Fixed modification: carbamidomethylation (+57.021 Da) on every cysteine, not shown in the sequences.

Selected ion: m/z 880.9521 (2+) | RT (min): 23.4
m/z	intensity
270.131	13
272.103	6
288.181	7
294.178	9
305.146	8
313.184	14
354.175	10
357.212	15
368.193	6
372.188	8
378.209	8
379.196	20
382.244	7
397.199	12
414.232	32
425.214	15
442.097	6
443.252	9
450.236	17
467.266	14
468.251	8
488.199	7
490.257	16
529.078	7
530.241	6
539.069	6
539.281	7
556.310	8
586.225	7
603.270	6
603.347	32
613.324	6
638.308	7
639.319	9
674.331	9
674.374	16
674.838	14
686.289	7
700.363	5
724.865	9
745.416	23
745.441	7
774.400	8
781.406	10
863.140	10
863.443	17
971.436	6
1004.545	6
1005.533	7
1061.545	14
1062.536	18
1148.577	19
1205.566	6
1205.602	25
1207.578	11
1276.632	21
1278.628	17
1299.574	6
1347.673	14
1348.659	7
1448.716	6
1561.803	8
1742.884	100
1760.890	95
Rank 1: QAITAAGSGCVAALSVER
How sure: 99%
Runners-up: -
PTMs: only the fixed ones
Intensity explained: 50%
Backbone bonds with an ion: 11 of 17
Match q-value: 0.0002
Measured neutral mass: 1759.890 Da
Stretches of unproven order: Q1-A2, G9-V11, S15-R18
Peak annotations: 490.257: y4, 603.347: y5, 674.374: y6, 745.416: y7, 1061.545: y10, 1148.577: y11, 1205.602: y12, 1276.632: y13, 1347.673: y14, 674.331: y14^2+, 1448.716: y15, 724.865: y15^2+, 1561.803: y16, 781.406: y16^2+, 313.184: b3, 414.232: b4, 556.310: b6, 613.324: b7, 700.363: b8, 467.266: b5-H2O, 468.251: b5-NH3, 539.281: b6-NH3, 1760.890: parent, 357.212: int AITA, 674.838: y14^2+ 13C

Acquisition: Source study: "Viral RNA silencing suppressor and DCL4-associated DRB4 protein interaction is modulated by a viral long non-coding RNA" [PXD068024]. Taxonomy: Nicotiana benthamiana. The study searches for host protein partners of the beet necrotic yellow vein virus silencing suppressor p14 in Nicotiana benthamiana leaves. Partners were captured by anti-Flag immunoprecipitation of transiently expressed Flag-p14 (against untagged p14) and by TurboID proximity labelling of TurboID-EYFP-p14 (against TurboID-EYFP), three biological replicates per construct, followed by LC-MS/MS. The protease used was trypsin.